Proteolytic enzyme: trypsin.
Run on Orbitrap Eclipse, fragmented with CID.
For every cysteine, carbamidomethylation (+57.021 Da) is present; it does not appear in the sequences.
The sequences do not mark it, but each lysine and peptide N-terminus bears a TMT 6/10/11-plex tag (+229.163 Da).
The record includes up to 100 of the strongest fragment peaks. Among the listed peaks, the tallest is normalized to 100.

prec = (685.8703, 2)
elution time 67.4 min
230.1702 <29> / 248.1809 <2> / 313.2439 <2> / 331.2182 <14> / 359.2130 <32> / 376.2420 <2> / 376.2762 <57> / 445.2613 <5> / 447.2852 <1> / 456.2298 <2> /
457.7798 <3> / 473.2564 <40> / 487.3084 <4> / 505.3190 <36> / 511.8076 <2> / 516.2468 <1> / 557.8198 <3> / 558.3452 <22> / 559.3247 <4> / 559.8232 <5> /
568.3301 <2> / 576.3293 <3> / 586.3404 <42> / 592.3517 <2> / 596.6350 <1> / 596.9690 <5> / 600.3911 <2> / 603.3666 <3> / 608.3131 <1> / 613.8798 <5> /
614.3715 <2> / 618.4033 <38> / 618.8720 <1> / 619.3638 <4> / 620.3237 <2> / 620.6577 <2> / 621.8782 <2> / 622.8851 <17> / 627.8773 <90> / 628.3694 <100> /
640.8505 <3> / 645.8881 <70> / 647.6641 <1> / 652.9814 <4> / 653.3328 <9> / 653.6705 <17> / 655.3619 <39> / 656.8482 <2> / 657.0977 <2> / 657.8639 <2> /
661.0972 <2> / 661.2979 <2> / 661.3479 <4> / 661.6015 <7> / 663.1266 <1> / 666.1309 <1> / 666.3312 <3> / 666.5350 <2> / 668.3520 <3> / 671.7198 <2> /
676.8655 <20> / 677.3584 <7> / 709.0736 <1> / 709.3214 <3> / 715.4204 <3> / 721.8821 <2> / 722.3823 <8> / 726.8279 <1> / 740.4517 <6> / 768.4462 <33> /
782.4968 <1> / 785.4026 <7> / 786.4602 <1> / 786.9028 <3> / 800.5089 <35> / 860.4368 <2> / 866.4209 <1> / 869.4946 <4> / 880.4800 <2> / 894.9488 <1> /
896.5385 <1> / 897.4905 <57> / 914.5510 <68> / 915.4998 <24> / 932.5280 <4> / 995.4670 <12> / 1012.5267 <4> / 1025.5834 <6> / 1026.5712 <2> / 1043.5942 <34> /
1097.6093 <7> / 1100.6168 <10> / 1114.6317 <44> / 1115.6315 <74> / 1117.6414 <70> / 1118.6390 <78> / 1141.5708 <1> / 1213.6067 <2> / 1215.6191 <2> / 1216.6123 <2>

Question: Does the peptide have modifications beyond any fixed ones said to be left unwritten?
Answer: Yes, phosphorylation on S4.

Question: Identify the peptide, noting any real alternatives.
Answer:
#1 ENIS[Phospho]IEK (almost certain)

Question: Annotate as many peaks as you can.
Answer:
- y6-H3PO4, 914.5510
- y1, 376.2762
- b6-H3PO4, 897.4905
- b3, 586.3404
- b2, 473.2564
- b4-H3PO4, 655.3619
- y3, 618.4033
- y2, 505.3190
- y5-H3PO4, 800.5089
- b5-H3PO4, 768.4462
- b1, 359.2130
- whole tag, 230.1702
- a3, 558.3452
- precursor-H2O++, 676.8655
- a1, 331.2182
- b6, 995.4670
- precursor-NH3++, 677.3584
- y4, 785.4026
- a2, 445.2613
- y6, 1012.5267
- y2-H2O, 487.3084
- y6-H3PO4++, 457.7798
- y5-H2O, 880.4800
- b3-H2O, 568.3301
- b2-NH3, 456.2298
- y3-H2O, 600.3911
- b5, 866.4209

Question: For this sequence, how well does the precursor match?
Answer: The theoretical m/z is 685.8703, which gives an error of 0.0 ppm.

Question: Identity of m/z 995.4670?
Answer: At m/z 995.4670 the ion is b6, which denotes the first 6 residues (ENISIE), charge 1+.

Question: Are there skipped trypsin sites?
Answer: No, none.

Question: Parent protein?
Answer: Proteasome activator complex subunit 4, putative (PF3D7_0812100, Q8IAV6), residues 1699 to 1705.